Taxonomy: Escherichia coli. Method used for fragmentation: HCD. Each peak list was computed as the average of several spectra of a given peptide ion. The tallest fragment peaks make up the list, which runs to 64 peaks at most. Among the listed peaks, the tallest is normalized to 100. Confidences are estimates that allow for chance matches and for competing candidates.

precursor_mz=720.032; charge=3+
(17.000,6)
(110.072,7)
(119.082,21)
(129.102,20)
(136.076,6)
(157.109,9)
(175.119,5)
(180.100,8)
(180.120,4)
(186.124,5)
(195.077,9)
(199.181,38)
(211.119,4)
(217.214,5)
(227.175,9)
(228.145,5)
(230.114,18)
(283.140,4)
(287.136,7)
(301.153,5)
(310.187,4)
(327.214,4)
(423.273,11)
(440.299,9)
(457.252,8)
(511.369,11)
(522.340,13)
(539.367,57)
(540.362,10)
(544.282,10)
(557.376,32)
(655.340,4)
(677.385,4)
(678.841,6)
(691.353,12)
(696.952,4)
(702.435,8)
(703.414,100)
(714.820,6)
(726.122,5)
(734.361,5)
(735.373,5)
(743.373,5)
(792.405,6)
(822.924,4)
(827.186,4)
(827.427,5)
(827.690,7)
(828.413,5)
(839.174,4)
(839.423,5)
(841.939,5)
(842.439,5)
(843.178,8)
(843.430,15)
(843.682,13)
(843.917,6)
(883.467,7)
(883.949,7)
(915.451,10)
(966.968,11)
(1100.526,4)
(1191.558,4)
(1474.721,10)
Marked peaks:
mz,ion
110.07,immonium H
157.11,y1-H2O+
175.12,y1+
457.25,y4+
544.28,y5+
678.84,y12++
691.35,y6+
792.41,y14++
828.41,y7+
841.94,y15++
842.44,y15++ 13C
883.47,y16-CH4SO++
915.45,y16++
1100.53,y10+
Best match: NTIM[+15.9949]VVQKQGNTHFSPGQR (confidence 0.90)
Modifications: oxidation on M4 | Elemental formula: C91H148N30O29S | Monoisotopic mass: 2157.0749 Da